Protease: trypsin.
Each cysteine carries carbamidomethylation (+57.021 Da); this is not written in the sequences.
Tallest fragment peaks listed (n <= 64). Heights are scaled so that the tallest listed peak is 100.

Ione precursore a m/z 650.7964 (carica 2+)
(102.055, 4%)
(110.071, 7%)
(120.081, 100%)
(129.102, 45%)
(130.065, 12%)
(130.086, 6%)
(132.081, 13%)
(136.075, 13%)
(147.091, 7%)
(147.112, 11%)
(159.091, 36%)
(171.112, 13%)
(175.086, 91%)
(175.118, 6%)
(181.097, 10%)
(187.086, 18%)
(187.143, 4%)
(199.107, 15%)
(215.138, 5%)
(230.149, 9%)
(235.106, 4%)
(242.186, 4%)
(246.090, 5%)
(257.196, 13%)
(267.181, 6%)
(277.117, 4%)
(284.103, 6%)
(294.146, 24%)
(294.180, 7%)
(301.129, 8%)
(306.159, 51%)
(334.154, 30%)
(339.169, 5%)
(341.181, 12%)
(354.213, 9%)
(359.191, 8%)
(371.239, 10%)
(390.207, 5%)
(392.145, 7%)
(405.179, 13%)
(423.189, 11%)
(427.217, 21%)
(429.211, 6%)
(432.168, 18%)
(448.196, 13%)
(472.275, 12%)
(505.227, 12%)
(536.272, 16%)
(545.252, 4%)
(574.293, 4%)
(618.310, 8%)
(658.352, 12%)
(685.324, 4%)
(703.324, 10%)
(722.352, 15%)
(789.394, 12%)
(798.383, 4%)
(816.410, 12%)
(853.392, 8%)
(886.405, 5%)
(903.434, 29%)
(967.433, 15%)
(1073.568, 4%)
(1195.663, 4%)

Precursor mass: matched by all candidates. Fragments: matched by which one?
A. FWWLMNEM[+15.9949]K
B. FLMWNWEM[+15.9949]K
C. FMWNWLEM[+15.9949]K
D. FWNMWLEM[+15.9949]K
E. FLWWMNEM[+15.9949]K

Best fit: D
Matched fragment ions of the b and y series: 5 for A, 3 for B, 5 for C, 9 for D and 3 for E.

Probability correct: 99%
Labelled peaks:
- E immonium, 102.055
- F immonium, 120.081
- y1-H2O, 129.102
- y1-NH3, 130.086
- y1, 147.112
- W immonium, 159.091
- y2-CH4SO, 230.149
- y2-NH3, 277.117
- y2, 294.146
- a2, 306.159
- b2, 334.154
- y3-CH4SO, 359.191
- y3-H2O, 405.179
- y3, 423.189
- internal-WLE, 429.211
- internal-WNM, 432.168
- b3, 448.196
- y4-CH4SO, 472.275
- y4, 536.272
- internal-NMWL, 545.252
- y5-CH4SO, 658.352
- y5, 722.352
- y6-CH4SO, 789.394
- y6, 853.392
- y7-CH4SO, 903.434
- y7, 967.433